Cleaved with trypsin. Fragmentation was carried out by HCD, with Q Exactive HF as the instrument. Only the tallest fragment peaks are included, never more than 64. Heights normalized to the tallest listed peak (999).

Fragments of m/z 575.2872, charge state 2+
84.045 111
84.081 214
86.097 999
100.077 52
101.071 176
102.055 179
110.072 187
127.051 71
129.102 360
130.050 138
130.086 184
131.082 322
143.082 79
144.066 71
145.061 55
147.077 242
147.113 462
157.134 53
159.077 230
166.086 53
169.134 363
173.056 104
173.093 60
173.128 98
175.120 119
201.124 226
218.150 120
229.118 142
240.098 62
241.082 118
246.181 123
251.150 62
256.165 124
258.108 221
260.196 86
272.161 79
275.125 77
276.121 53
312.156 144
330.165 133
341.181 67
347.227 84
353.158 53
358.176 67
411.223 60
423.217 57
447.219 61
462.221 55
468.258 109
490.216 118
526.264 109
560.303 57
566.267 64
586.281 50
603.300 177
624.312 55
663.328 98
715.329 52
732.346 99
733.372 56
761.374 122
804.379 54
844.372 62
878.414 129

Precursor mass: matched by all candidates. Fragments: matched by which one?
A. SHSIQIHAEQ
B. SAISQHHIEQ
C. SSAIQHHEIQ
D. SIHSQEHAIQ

Answer B: SAISQHHIEQ.

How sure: firm
Fragment annotation:
m/z 86.097: imm. L/I
m/z 131.082: a2
m/z 147.077: y1
m/z 159.077: b2
m/z 258.108: y2-H2O
m/z 110.072: imm. H
m/z 102.055: imm. E
m/z 101.071: imm. Q
m/z 130.050: y1-NH3
m/z 878.414: y7
m/z 761.374: b7
m/z 490.216: internal SQHH
m/z 84.045: imm. E-H2O
m/z 526.264: y4
m/z 663.328: y5
m/z 272.161: b3
m/z 341.181: b4-H2O
m/z 733.372: a7
m/z 624.312: b6
m/z 276.121: y2
m/z 353.158: internal SQH